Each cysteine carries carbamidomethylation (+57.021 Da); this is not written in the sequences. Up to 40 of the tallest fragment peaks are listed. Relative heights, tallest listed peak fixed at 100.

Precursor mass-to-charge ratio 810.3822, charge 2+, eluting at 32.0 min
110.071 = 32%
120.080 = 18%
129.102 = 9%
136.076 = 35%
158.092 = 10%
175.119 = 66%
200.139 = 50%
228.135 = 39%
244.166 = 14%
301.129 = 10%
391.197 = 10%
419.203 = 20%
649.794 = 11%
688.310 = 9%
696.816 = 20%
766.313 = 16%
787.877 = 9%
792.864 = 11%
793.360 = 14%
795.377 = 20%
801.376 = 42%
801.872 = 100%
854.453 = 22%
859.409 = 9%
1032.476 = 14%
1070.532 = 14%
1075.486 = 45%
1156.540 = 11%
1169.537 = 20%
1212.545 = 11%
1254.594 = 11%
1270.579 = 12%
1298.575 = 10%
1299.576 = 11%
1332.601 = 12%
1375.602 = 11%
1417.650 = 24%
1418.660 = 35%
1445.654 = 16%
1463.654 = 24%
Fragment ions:
175.119: y1 +R
854.453: y7
696.816: y11^2+
228.135: b2 +NL
391.197: b3 +Y
766.313: b6 +HSE(na)
1298.575: b11
649.794: b11^2+
1445.654: b12 +F
158.092: y1-17
419.203: y3-17
1075.486: y9-17
1212.545: y10-17
1375.602: y11-17
688.310: y11-17^2+
200.139: a2
1270.579: a11
1417.650: a12
801.376: precursor-18^2+
801.872: precursor-17^2+
301.129: internal-YH
110.071: imm(H)
120.080: imm(F)
136.076: imm(Y)
1299.576: b11 M+1
1418.660: a12 M+1
Top candidate: NLYHSEAFSINFR, carrying a sodium ion in place of a proton (+21.982 Da) at an undetermined site (possible, 40%); alternatively none of these (possible, 60%)
Measured neutral mass: 1618.750 Da

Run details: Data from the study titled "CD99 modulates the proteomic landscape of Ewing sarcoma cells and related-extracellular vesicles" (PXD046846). The sample was prepared from Homo sapiens. Conditions of this sample: strain: TC-71; material: extracellular vesicles from cell culture medium; health: Ewing sarcoma; medium: IMDM with 10% vesicle-depleted fetal bovine serum; time: 24 h conditioning; extract: RIPA lysate, tryptic digest. Proteins were cut into peptides with trypsin. Mass spectrometer: Q Exactive.